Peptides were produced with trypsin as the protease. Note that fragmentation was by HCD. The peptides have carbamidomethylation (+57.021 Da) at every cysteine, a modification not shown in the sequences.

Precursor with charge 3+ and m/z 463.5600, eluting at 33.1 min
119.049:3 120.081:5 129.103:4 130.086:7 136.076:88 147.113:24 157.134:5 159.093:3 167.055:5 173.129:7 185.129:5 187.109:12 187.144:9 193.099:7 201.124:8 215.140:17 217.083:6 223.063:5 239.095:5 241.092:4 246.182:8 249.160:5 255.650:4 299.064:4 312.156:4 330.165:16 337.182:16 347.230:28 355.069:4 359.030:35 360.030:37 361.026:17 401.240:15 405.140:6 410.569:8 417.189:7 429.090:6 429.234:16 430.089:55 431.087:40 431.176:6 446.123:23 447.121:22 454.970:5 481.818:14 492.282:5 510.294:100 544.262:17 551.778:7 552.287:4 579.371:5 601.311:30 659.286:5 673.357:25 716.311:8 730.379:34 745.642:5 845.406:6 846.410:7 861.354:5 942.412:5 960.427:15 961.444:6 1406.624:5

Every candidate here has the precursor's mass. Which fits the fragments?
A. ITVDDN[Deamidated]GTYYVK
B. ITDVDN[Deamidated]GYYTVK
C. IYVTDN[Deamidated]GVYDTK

Answer: B (ITDVDN[Deamidated]GYYTVK). Compare the matched b and y ions: 12 for A, 16 for B and 1 for C.

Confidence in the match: very strong, 99%
Assignments:
y4 510.294
immonium Y 136.076
y6 730.379
y3 347.230
y5 673.357
y1 147.113
b2 215.140
b5 544.262
b3 330.165
b4 429.234
y5++ 337.182
y8 960.427
a4 401.240
a2 187.144
y2 246.182
b7 716.311
internal TV 201.124
y1-NH3 130.086
internal TV-CO 173.129
internal TDVD 431.176
internal TD 217.083
y7 845.406
y4-H2O 492.282
b6 659.286
b3-H2O 312.156
y1-H2O 129.103
y4++ 255.650